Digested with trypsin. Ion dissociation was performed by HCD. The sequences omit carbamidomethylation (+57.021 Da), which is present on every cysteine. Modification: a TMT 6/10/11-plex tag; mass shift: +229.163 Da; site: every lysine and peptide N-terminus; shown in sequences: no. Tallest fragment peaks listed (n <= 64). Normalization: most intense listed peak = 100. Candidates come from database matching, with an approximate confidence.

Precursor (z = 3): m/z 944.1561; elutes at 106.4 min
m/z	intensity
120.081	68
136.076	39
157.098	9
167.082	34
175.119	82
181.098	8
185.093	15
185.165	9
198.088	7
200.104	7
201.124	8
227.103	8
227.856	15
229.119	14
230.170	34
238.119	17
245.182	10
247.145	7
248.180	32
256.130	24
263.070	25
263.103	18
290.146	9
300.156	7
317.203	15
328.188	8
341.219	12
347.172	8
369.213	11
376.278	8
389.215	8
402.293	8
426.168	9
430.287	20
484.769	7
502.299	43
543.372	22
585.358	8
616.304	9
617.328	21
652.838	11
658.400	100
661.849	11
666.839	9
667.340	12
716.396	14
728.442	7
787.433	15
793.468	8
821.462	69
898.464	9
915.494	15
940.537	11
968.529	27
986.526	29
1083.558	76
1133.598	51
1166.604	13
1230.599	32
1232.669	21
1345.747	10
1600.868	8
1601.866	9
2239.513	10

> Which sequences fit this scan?
SLLDYFDM[+15.9949]PSALVFAQAVDLVDR (confidence 0.99)

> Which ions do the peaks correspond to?
120.08 (F immonium), 136.08 (Y immonium), 157.10 (int. PS-28), 167.08 (int. PS-18), 175.12 (y1), 185.09 (int. PS), 200.10 (int. AQ), 201.12 (int. LD-28), 229.12 (int. LD), 230.17 (intact tag), 238.12 (int. PSA-18), 247.15 (int. VF), 256.13 (int. PSA), 263.07 (int. DM[+15.9949]), 263.10 (int. FD), 290.15 (y2), 317.20 (b1), 328.19 (int. VDL), 347.17 (int. FAQ), 369.21 (int. PSAL), 389.22 (y3), 402.29 (a2), 426.17 (int. DYF), 430.29 (b2), 502.30 (y4), 543.37 (b3), 617.33 (y5), 658.40 (b4), 716.40 (y6), 787.43 (y7), 793.47 (a5), 821.46 (b5), 898.46 (y8-17), 915.49 (y8), 940.54 (a6), 968.53 (b6), 986.53 (y9), 1083.56 (b7), 1133.60 (y10), 1230.60 (b8), 1232.67 (y11), 1345.75 (y12), 1600.87 (y15), 1601.87 (y15 M+1)

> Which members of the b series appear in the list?
b1, b2, b3, b4, b5, b6, b7 and b8.

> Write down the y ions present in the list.
y1, y2, y3, y4, y5, y6, y7, y8, y9, y10, y11, y12 and y15.

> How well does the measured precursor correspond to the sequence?
The deviation from the calculated m/z of 944.1560 is +0.1 ppm.